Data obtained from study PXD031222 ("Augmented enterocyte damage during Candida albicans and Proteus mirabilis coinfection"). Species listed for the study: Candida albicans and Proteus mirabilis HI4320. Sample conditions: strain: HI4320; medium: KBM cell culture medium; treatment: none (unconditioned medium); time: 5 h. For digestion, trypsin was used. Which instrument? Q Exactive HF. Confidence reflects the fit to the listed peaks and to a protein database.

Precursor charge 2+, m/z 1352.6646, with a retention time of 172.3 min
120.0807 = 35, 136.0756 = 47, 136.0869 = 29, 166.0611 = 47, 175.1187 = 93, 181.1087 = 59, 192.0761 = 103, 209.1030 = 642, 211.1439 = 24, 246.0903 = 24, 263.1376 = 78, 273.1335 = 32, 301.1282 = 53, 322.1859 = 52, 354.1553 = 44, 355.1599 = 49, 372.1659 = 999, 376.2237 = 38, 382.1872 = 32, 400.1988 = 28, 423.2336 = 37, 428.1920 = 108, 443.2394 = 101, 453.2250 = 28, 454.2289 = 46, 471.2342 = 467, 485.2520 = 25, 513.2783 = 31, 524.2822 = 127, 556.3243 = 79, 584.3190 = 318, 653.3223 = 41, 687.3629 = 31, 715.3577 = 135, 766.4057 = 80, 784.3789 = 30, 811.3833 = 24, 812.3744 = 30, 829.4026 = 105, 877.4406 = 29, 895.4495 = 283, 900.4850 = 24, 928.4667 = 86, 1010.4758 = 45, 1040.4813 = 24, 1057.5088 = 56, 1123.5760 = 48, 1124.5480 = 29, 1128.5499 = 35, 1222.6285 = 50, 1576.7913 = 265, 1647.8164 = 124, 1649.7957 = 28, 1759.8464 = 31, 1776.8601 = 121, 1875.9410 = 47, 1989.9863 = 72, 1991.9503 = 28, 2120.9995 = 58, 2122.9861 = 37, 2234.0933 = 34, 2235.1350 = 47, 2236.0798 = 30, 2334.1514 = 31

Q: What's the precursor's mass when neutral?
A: 2703.315 Da. Working: subtract the proton mass 1.00728 from the m/z, then multiply by 2.

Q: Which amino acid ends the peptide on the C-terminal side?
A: It is arginine (R).

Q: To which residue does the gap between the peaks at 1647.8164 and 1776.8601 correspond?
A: The gap is 129.0437, which matches glutamate (E), residue mass 129.0426.

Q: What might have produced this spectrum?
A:
1) AHYVLMNVEAPQEVIDELETTFR - almost certain, 99%

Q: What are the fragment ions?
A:
* 120.0807 = immonium F
* 136.0756 = immonium Y
* 175.1187 = y(1)+
* 181.1087 = a(2)+
* 209.1030 = b(2)+
* 246.0903 = internal MN
* 263.1376 = internal YV
* 273.1335 = internal HY-CO
* 301.1282 = internal HY
* 322.1859 = y(2)+
* 354.1553 = b(3)-H2O+
* 355.1599 = internal PQE
* 372.1659 = b(3)+
* 376.2237 = internal YVL
* 400.1988 = internal HYV
* 423.2336 = y(3)+
* 443.2394 = a(4)+
* 453.2250 = b(4)-H2O+
* 454.2289 = internal PQEV
* 471.2342 = b(4)+
* 513.2783 = internal HYVL
* 524.2822 = y(4)+
* 556.3243 = a(5)+
* 584.3190 = b(5)+
* 653.3223 = y(5)+
* 687.3629 = a(6)+
* 715.3577 = b(6)+
* 766.4057 = y(6)+
* 811.3833 = b(7)-H2O+
* 812.3744 = b(7)-NH3+
* 829.4026 = b(7)+
* 877.4406 = y(7)-H2O+
* 895.4495 = y(7)+
* 928.4667 = b(8)+
* 1010.4758 = y(8)+
* 1040.4813 = b(9)-NH3+
* 1057.5088 = b(9)+
* 1128.5499 = b(10)+
* 1222.6285 = y(10)+
* 1576.7913 = y(13)+
* 1647.8164 = y(14)+
* 1759.8464 = y(15)-NH3+
* 1776.8601 = y(15)+
* 1875.9410 = y(16)+
* 1989.9863 = y(17)+
* 2120.9995 = y(18)+
* 2234.0933 = y(19)+

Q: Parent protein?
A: Small ribosomal subunit protein bS6 (rpsF, B4F275, Proteus mirabilis), residues 57 to 79.

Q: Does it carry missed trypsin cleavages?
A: No, none.

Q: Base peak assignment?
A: The identity of the m/z 372.1659 peak is b(3)+: the first 3 residues (AHY), charge 1+.